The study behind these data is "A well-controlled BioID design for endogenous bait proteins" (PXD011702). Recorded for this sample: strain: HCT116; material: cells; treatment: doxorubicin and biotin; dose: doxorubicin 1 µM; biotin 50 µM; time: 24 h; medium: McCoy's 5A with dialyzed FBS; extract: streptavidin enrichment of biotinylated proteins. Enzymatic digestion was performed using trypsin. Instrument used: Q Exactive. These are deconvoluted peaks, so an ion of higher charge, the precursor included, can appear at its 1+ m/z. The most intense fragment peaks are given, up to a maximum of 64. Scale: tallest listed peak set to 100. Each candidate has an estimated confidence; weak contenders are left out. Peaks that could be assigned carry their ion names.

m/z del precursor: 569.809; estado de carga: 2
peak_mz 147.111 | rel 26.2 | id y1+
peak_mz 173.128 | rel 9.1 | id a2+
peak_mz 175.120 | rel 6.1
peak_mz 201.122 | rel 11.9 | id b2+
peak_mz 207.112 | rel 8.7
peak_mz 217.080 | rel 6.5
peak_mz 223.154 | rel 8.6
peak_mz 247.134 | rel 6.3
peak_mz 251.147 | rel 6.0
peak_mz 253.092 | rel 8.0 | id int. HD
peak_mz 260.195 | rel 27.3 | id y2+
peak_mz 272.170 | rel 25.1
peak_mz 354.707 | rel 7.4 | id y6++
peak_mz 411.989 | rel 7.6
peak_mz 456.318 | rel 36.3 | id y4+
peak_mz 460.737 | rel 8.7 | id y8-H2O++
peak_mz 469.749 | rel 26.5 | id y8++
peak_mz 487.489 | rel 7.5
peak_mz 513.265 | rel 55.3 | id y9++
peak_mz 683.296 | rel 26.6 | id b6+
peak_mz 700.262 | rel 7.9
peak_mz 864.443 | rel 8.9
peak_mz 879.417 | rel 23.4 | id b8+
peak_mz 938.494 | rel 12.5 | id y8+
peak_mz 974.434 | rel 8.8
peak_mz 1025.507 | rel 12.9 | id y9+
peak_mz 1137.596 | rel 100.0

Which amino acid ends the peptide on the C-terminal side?
Lysine, written K.

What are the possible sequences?
ISTEHDPVLK
Estimated probability: 0.99

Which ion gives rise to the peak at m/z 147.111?
m/z 147.111, ion y1+, the last residue (K), charge 1+.

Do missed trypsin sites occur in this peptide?
No site was missed.

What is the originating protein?
Enhancer of polycomb homolog 2 (EPC2, Q52LR7), residues 465 to 474.